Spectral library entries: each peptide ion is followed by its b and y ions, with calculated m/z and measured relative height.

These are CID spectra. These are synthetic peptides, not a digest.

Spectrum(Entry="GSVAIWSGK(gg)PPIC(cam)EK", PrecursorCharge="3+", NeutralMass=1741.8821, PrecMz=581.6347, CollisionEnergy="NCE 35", peak_list={372.191: (100, "y6 2+"), 743.376: (85, "y6"), 500.764: (68, "b9 2+"), 750.387: (61, "y12 2+"), 658.327: (39, "y10 2+"), 714.869: (33, "y11 2+"), 1000.521: (33, "b9"), 565.287: (20, "y9 2+"), 646.323: (17, "y5"), 428.250: (13, "b5"), 521.771: (13, "y8 2+"), 799.922: (11, "y13 2+"), 315.166: (10, "b4"), 493.260: (10, "y7 2+"), 701.362: (8, "b7"), 549.270: (7, "y4"), 614.330: (6, "b6"), 758.383: (6, "b8"), 244.129: (4, "b3"), 597.817: (3, "b11 2+"), 323.665: (2, "y5 2+"), 436.186: (2, "y3"), 734.374: (2, "b13 2+"), 798.896: (2, "b14 2+"), 654.359: (1, "b12 2+")})

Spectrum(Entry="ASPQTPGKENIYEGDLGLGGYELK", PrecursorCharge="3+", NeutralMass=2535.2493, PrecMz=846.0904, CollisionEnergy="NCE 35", peak_list={836.451: (100, "y8"), 666.346: (98, "y6"), 935.963: (64, "b18 2+"), 794.368: (39, "b15 2+"), 609.324: (32, "y5"), 1195.579: (32, "b23 2+"), 779.430: (29, "y7"), 964.473: (29, "b19 2+"), 1121.584: (29, "y11"), 1139.037: (29, "b22 2+"), 879.421: (20, "b17 2+"), 708.344: (18, "b13 2+"), 1250.626: (17, "y12"), 949.535: (15, "y9"), 707.348: (14, "y13 2+"), 1074.516: (14, "b21 2+"), 992.984: (12, "b20 2+"), 1026.518: (12, "y19 2+"), 1123.574: (12, "b11"), 552.303: (11, "y4"), 639.310: (8, "b7"), 736.854: (8, "b14 2+"), 1189.597: (8, "y22 2+"), 389.239: (6, "y3"), 485.235: (6, "b5"), 562.291: (6, "b11 2+"), 1064.562: (6, "y10"), 1413.690: (6, "y13"), 1141.071: (5, "y21 2+"), 1415.680: (5, "b13"), 260.197: (3, "y2"), 384.188: (3, "b4"), 390.219: (3, "y7 2+"), 448.727: (3, "b9 2+"), 582.288: (3, "b6"), 885.433: (3, "y16 2+"), 1077.042: (3, "y20 2+"), 1286.638: (3, "b12"), 475.271: (2, "y9 2+"), 625.817: (2, "y12 2+"), 767.405: (2, "b8")})

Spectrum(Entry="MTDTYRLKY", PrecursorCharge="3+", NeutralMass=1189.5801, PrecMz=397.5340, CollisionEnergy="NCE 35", peak_list={530.277: (100, "y8 2+"), 479.753: (47, "y7 2+"), 348.122: (7, "b3"), 422.240: (7, "y6 2+"), 233.095: (5, "b2"), 384.671: (5, "b6 2+"), 182.081: (3, "y1"), 505.260: (2, "b8 2+"), 612.233: (1, "b5")})

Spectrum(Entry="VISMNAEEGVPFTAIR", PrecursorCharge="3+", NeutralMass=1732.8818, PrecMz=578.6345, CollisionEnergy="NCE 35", peak_list={704.409: (100, "y6"), 761.372: (77, "y14 2+"), 931.419: (64, "b9"), 1030.487: (43, "b10"), 352.708: (34, "y6 2+"), 545.275: (13, "b5"), 817.914: (9, "y15 2+"), 213.160: (6, "b2"), 559.796: (5, "y10 2+"), 652.336: (5, "y12 2+"), 288.203: (4, "y2"), 607.356: (4, "y5"), 616.312: (4, "b6"), 460.288: (3, "y4"), 745.355: (3, "b7"), 874.398: (3, "b8"), 359.240: (1, "y3"), 402.242: (1, "y7 2+"), 430.753: (1, "y8 2+"), 431.232: (1, "b4"), 717.856: (1, "y13 2+"), 860.499: (1, "y8")})

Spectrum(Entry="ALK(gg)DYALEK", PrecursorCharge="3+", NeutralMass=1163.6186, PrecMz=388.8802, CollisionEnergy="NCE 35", peak_list={490.756: (100, "y7 2+"), 369.687: (68, "y6 2+"), 460.277: (43, "y4"), 353.182: (20, "b5 2+"), 147.113: (17, "y1"), 185.128: (17, "b2"), 276.155: (13, "y2"), 445.243: (10, "b7 2+"), 195.123: (8, "y3 2+"), 547.298: (8, "y8 2+"), 214.137: (7, "b3 2+"), 230.642: (7, "y4 2+"), 271.650: (7, "b4 2+"), 623.340: (7, "y5"), 542.293: (6, "b4"), 312.174: (5, "y5 2+"), 427.266: (5, "b3"), 509.764: (5, "b8 2+"), 705.357: (5, "b5"), 738.367: (4, "y6"), 776.394: (3, "b6"), 389.239: (2, "y3")})

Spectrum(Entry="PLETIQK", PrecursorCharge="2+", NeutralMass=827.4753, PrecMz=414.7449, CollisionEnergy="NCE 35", peak_list={618.346: (100, "y5"), 731.430: (32, "y6"), 211.144: (26, "b2"), 489.303: (17, "y4"), 340.187: (11, "b3"), 147.113: (6, "y1"), 682.377: (6, "b6"), 441.234: (5, "b4"), 554.318: (5, "b5"), 275.171: (4, "y2"), 388.255: (3, "y3")})

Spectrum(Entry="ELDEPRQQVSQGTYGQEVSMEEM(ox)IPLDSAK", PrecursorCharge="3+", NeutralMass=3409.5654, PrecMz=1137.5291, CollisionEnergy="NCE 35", peak_list={630.346: (100, "y6"), 1391.121: (68, "b24 2+"), 1366.623: (36, "y12"), 1367.655: (27, "b12"), 1095.543: (26, "b9"), 1022.982: (25, "b18 2+"), 743.430: (19, "y7"), 1310.634: (14, "b11"), 971.942: (11, "y17 2+"), 1336.115: (11, "y24 2+"), 1632.737: (11, "b29 2+"), 1050.977: (9, "y19 2+"), 973.448: (8, "b17 2+"), 1261.061: (8, "b22 2+"), 1465.691: (8, "y13"), 1468.703: (8, "b13"), 1279.591: (7, "y11"), 1462.692: (7, "y26 2+"), 1631.766: (7, "b14"), 1196.540: (6, "b21 2+"), 1334.579: (6, "b23 2+"), 420.209: (5, "y4"), 996.474: (5, "b8"), 1019.508: (5, "y9"), 1158.522: (5, "y21 2+"), 1594.734: (5, "y14"), 1597.219: (5, "b28 2+"), 816.387: (4, "b14 2+"), 868.416: (4, "b7"), 908.927: (4, "b16 2+"), 1066.498: (4, "b19 2+"), 1182.575: (4, "b10"), 1208.056: (4, "y22 2+"), 1688.787: (4, "b15"), 1779.814: (4, "y16"), 533.293: (3, "y5"), 740.357: (3, "b6"), 890.465: (3, "y8"), 1022.466: (3, "y18 2+"), 1527.213: (3, "y27 2+"), 487.203: (2, "b4"), 683.815: (2, "y12 2+"), 733.349: (2, "y13 2+"), 734.855: (2, "b13 2+"), 797.871: (2, "y14 2+"), 1148.550: (2, "y10"), 1272.086: (2, "y23 2+"), 1414.166: (2, "y25 2+"), 1496.189: (2, "b26 2+"), 1584.727: (2, "y28 2+"), 1816.846: (2, "b16"), 1945.889: (2, "b17"), 591.791: (1, "b10 2+"), 640.299: (1, "y11 2+")})

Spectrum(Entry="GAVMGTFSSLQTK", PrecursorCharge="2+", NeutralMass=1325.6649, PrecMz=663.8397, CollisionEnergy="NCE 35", peak_list={968.505: (100, "y9"), 810.436: (56, "y7"), 576.335: (52, "y5"), 550.276: (51, "y10 2+"), 599.810: (43, "y11 2+"), 1099.545: (36, "y10"), 1079.519: (32, "b11"), 911.483: (31, "y8"), 951.460: (31, "b10"), 359.175: (29, "b4"), 489.303: (28, "y4"), 751.344: (22, "b8"), 376.219: (21, "y3"), 517.244: (19, "b6"), 228.134: (18, "b3"), 248.160: (18, "y2"), 1180.567: (14, "b12"), 416.196: (13, "b5"), 838.376: (12, "b9"), 635.329: (3, "y12 2+"), 456.245: (2, "y8 2+")})

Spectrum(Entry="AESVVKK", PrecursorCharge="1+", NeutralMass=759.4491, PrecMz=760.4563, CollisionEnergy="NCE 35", peak_list={560.377: (100, "y5"), 486.256: (48, "b5"), 387.187: (37, "b4"), 275.208: (31, "y2"), 374.276: (30, "y3"), 614.351: (16, "b6"), 288.119: (11, "b3"), 473.345: (6, "y4"), 689.419: (2, "y6")})

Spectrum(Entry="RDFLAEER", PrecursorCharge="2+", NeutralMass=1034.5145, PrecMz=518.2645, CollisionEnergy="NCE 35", peak_list={732.367: (100, "b6"), 304.162: (89, "y2"), 861.410: (25, "b7"), 764.394: (17, "y6"), 175.119: (16, "y1"), 603.325: (15, "b5"), 879.421: (10, "y7"), 272.135: (9, "b2"), 504.241: (6, "y4"), 532.288: (4, "b4"), 617.325: (3, "y5"), 419.204: (2, "b3")})

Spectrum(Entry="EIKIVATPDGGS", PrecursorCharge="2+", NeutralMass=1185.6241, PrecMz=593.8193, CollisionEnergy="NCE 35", peak_list={432.173: (100, "y5"), 533.220: (55, "y6"), 755.466: (28, "b7"), 654.419: (20, "b6"), 583.381: (16, "b5"), 604.257: (16, "y7"), 816.410: (7, "y9"), 512.787: (6, "b10 2+"), 541.298: (6, "b11 2+"), 944.505: (6, "y10"), 703.326: (5, "y8"), 484.313: (4, "b4"), 371.229: (2, "b3"), 967.546: (2, "b9"), 243.134: (1, "b2"), 1024.567: (1, "b10")})

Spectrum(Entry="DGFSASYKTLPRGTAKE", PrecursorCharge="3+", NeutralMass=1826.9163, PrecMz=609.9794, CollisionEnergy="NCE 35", peak_list={754.907: (100, "y14 2+"), 840.939: (76, "b16 2+"), 711.391: (36, "y13 2+"), 675.872: (30, "y12 2+"), 776.891: (13, "b15 2+"), 632.356: (9, "y11 2+"), 758.416: (9, "y7"), 828.441: (9, "y15 2+"), 550.825: (7, "y10 2+"), 320.124: (5, "b3"), 486.777: (5, "y9 2+"), 972.547: (5, "y9"), 379.711: (3, "y7 2+"), 690.849: (3, "b13 2+"), 728.289: (3, "b7"), 741.373: (3, "b14 2+"), 957.431: (3, "b9"), 407.156: (2, "b4"), 436.253: (2, "y8 2+"), 478.193: (2, "b5"), 584.288: (2, "b11 2+"), 662.338: (2, "b12 2+"), 856.384: (2, "b8"), 871.500: (2, "y8"), 276.155: (1, "y2"), 505.262: (1, "y5"), 535.761: (1, "b10 2+"), 1070.515: (1, "b10")})

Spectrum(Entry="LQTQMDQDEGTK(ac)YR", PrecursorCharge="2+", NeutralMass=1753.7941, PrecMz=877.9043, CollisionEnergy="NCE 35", peak_list={1153.512: (100, "y9"), 757.333: (96, "y12 2+"), 1284.552: (73, "y10"), 666.357: (72, "y5"), 910.427: (56, "y7"), 1513.659: (53, "y12"), 795.400: (50, "y6"), 1038.485: (50, "y8"), 508.288: (40, "y3"), 1412.611: (26, "y11"), 338.182: (25, "y2"), 960.409: (22, "b8"), 717.324: (21, "b6"), 1089.452: (18, "b9"), 1417.626: (16, "b12"), 602.297: (15, "b5"), 609.336: (15, "y4"), 845.382: (13, "b7"), 1247.521: (11, "b11"), 1580.690: (9, "b13"), 343.198: (7, "b3"), 471.256: (6, "b4"), 706.809: (6, "y11 2+"), 1146.473: (6, "b10"), 821.362: (5, "y13 2+"), 642.780: (3, "y10 2+")})